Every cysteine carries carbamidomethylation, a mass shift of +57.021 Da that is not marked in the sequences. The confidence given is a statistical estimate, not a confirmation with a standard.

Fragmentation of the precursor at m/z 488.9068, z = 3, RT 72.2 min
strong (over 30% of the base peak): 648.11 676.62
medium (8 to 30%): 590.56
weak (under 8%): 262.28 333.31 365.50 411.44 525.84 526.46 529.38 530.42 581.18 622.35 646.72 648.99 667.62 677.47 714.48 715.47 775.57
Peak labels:
525.84 → y8²⁺
590.56 → y9²⁺
648.11 → y10²⁺
676.62 → y11²⁺
Top hit: IGDEDNLRDVYR [0.99]
Mods: none; Formula: C61H97N19O23; Calculated monoisotopic mass: 1463.7005 Da; Precursor mass error: -1.3 ppm; Matched intensity: 83%; Cleavages seen: 4 of 11; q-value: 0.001; Precursor neutral mass: 1463.699 Da

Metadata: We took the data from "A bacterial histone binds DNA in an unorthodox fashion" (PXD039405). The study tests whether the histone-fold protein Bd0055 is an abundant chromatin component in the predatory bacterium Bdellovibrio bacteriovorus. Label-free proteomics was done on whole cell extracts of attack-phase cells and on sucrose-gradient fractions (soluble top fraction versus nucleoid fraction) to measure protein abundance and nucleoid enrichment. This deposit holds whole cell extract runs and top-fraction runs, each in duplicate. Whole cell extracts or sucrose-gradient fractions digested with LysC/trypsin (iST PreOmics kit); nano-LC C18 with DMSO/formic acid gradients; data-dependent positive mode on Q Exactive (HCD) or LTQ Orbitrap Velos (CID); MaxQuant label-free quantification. Proteins were proteolysed with trypsin. Ions fragmented via CID. Fragment m/z values are accurate only to about 0.5.